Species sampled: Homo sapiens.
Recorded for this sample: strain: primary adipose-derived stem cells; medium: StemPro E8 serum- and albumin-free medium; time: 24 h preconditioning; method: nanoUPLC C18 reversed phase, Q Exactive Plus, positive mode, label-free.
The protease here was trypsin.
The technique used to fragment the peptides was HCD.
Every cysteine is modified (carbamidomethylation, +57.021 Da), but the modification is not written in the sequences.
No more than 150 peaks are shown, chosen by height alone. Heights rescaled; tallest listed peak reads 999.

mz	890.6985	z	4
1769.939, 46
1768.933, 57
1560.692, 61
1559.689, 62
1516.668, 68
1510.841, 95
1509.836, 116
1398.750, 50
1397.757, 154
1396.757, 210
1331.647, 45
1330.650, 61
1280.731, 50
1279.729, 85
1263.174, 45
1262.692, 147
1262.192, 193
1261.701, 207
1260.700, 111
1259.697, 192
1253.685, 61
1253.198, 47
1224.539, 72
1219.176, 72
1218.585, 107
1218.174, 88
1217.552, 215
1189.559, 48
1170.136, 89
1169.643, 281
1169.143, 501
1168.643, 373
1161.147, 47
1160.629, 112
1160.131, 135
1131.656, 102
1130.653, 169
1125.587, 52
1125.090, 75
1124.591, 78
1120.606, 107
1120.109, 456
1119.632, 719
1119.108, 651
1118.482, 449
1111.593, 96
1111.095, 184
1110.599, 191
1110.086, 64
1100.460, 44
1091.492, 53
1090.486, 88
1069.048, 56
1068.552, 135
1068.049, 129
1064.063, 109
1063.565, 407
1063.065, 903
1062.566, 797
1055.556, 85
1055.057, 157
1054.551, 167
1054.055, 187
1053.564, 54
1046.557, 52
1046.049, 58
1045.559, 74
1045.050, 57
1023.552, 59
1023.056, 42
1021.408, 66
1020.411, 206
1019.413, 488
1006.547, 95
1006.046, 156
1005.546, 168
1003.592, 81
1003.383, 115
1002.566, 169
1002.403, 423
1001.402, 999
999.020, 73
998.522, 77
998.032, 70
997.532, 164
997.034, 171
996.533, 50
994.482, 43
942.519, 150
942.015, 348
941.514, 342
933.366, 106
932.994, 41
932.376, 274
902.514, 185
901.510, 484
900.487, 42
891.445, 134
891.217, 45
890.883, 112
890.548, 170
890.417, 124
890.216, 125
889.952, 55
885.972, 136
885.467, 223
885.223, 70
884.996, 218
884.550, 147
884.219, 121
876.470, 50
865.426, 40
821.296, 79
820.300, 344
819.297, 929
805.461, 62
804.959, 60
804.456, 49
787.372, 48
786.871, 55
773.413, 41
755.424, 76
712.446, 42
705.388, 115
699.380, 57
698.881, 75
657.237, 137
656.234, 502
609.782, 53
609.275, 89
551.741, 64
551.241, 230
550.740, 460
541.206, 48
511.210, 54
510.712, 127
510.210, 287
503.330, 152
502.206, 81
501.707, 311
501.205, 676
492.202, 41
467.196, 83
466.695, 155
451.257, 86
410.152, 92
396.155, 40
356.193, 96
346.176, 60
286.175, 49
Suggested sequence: [Acetyl]-M[Oxidation]PCAEDYLSVVLNQLCVLHEKTPVSDRVTK (firm)
Explained intensity: 44%
Identified fragments: 286.18 int. SVV, 356.19 int. LNQ, 451.26 y8^2, 503.33 y4, 698.88 y12^2, 699.38 y12^2 13C, 705.39 y6, 755.42 y13^2, 804.46 y7, 804.96 y14^2, 805.46 y14^2 13C, 901.51 y8, 902.51 y8 13C, 932.99 y16-NH3^2, 941.51 y16^2, 942.02 y16^2 13C, 942.52 y16^2 13C2, 996.53 y17-H2O^2, 997.03 y17-NH3^2, 997.53 y17-NH3^2 13C, 998.03 y17-NH3^2 13C2, 1002.57 y9, 1005.55 y17^2, 1006.05 y17^2 13C, 1006.55 y17^2 13C2, 1053.56 y18-H2O^2, 1054.06 y18-NH3^2, 1054.55 y18-NH3^2 13C, 1055.06 y18-NH3^2 13C2, 1055.56 y18-NH3^2 13C3, 1062.57 y18^2, 1063.07 y18^2 13C, 1063.57 y18^2 13C2, 1064.06 y18^2 13C3, 1110.60 y19-NH3^2, 1111.10 y19-NH3^2 13C, 1111.59 y19-NH3^2 13C2, 1119.11 y19^2, 1130.65 y10, 1131.66 y10 13C, 1160.13 y20-NH3^2, 1160.63 y20-NH3^2 13C, 1168.64 y20^2, 1169.14 y20^2 13C, 1169.64 y20^2 13C2, 1170.14 y20^2 13C3, 1218.17 y21^2, 1259.70 y11, 1260.70 y11 13C, 1261.70 y22^2, 1262.19 y22^2 13C, 1262.69 y22^2 13C2, 1396.76 y12, 1397.76 y12 13C, 1398.75 y12 13C2, 1509.84 y13, 1510.84 y13 13C, 1768.93 y15, 1769.94 y15 13C